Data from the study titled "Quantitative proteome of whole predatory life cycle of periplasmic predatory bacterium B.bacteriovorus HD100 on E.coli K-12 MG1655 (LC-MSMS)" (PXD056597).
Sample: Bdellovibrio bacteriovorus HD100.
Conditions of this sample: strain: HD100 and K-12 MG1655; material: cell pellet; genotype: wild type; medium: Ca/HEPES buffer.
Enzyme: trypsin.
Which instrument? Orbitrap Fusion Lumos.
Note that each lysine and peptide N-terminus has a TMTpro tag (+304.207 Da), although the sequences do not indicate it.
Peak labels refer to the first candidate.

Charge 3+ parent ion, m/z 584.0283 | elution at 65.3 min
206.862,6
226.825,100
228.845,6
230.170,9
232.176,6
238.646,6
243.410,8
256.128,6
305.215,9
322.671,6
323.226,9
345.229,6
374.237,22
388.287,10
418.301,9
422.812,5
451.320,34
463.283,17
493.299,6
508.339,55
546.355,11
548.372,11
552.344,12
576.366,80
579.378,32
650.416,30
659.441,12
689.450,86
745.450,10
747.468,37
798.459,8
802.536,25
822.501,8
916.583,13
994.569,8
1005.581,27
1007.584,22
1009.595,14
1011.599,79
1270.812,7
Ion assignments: {"256.128": "internal SPA", "305.215": "tag ion", "374.237": "y5++", "451.320": "y1", "463.283": "b2", "508.339": "y2", "548.372": "a3", "576.366": "b3", "579.378": "y3", "650.416": "y4", "689.450": "b4", "747.468": "y5", "802.536": "b5", "916.583": "b6"}
Call: SALILNSPAAGK 99%
Modified residues: only the fixed ones
Formula: C66[13C]14H138N16[15N]4O22
Calculated monoisotopic mass: 1749.0646 Da
Mass error: -0.9 ppm
Explained intensity: 53%
Protein: Cell wall surface anchor family protein (Bd3266, Q6MIA1)
Residues: 956-967
Neutral mass: 1749.063 Da
Order not shown by the fragments: S1-A2